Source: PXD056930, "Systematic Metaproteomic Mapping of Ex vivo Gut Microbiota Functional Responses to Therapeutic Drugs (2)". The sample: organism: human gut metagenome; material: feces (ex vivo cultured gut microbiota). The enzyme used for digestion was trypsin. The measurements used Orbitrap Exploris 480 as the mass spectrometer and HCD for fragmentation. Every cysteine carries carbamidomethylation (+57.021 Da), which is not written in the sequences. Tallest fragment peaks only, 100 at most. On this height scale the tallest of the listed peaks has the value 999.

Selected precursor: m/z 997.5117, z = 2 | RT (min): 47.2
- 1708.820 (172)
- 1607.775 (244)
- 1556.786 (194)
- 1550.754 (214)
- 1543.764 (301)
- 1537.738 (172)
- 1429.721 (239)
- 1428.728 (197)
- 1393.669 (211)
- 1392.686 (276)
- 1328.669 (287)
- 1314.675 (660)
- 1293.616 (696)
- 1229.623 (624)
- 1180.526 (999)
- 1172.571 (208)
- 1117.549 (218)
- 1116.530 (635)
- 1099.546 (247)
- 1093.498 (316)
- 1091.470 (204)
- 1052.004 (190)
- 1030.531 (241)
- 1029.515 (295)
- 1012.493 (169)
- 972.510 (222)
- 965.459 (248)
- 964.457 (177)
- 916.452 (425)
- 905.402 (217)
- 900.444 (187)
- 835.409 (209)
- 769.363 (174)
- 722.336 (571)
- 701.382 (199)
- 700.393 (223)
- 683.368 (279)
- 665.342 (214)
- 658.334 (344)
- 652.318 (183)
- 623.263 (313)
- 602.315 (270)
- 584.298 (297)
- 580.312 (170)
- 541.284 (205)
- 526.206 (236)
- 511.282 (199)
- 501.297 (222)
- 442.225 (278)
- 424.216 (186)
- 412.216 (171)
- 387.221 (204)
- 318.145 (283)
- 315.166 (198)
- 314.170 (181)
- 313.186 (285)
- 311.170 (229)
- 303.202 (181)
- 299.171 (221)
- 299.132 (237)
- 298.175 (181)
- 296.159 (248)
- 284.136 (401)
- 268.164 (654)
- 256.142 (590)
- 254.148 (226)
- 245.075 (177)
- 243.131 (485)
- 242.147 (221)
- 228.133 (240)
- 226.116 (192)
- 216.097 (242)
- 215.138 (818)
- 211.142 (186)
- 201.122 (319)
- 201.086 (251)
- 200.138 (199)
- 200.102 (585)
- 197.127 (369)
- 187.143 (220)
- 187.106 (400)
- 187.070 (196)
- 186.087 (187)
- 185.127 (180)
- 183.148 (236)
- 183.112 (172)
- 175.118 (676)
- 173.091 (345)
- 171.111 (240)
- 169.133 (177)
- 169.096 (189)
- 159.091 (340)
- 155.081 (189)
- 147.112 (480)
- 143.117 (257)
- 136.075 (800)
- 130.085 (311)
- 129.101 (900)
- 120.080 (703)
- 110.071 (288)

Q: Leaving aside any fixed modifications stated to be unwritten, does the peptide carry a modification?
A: Yes. To report: oxidation on M15.

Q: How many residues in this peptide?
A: Length: 19 residues.

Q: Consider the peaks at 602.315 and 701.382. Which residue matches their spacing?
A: The spacing comes out at 99.067. That corresponds to valine (V), residue mass 99.068.

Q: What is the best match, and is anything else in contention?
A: ATLTGGTVISEEIGM[Oxidation]ELEK, 90%

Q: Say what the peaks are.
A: 129.101: y1-H2O+ | 130.085: y1-NH3+ | 147.112: y1+ | 155.081: b2-H2O+ | 173.091: b2+ | 216.097: int(TGG) | 268.164: b3-H2O+ | 315.166: int(GGTV) | 318.145: int(IGM[Oxidation]) | 387.221: b4+ | 584.298: b7-H2O+ | 602.315: b7+ | 658.334: y6-CH4SO+ | 683.368: b8-H2O+ | 701.382: b8+ | 722.336: y6+ | 835.409: y7+ | 964.457: y8+ | 1030.531: b11+ | 1093.498: y9+ | 1116.530: y10-CH4SO+ | 1180.526: y10+ | 1229.623: y11-CH4SO+ | 1293.616: y11+ | 1392.686: y12+ | 1550.754: y14+ | 1607.775: y15+ | 1708.820: y16+